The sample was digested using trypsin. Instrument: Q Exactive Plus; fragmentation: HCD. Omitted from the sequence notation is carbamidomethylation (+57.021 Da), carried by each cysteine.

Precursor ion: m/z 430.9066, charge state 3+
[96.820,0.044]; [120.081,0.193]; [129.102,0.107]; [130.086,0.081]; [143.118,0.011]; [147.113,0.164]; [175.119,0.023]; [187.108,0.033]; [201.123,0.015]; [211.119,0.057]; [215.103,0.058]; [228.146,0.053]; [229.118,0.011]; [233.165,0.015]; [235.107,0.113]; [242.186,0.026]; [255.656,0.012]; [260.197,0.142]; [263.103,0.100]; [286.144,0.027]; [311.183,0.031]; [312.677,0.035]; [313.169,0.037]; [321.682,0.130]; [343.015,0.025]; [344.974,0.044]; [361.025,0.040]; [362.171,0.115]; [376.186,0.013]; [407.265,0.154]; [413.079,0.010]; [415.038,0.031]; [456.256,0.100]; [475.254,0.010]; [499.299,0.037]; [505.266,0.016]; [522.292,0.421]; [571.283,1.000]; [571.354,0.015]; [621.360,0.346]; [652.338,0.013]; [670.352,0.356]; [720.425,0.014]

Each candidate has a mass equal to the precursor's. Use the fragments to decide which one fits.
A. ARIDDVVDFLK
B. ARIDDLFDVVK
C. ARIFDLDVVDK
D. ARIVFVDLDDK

A.

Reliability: 99%
Labelled peaks: imm. F = 120.081; y1-H2O = 129.102; y1-NH3 = 130.086; y1 = 147.113; DV-CO internal = 187.108; ID-CO internal = 201.123; b2-NH3 = 211.119; DV internal = 215.103; b2 = 228.146; ID internal = 229.118; DF-CO internal = 235.107; y2-H2O = 242.186; y2 = 260.197; DF internal = 263.103; b5++ = 286.144; y5++ = 311.183; VDF internal = 362.171; DFL internal = 376.186; y3 = 407.265; b4 = 456.256; VDFL internal = 475.254; y4-NH3 = 505.266; y4 = 522.292; b5 = 571.283; y5 = 621.360; b6-H2O = 652.338; b6 = 670.352; y6 = 720.425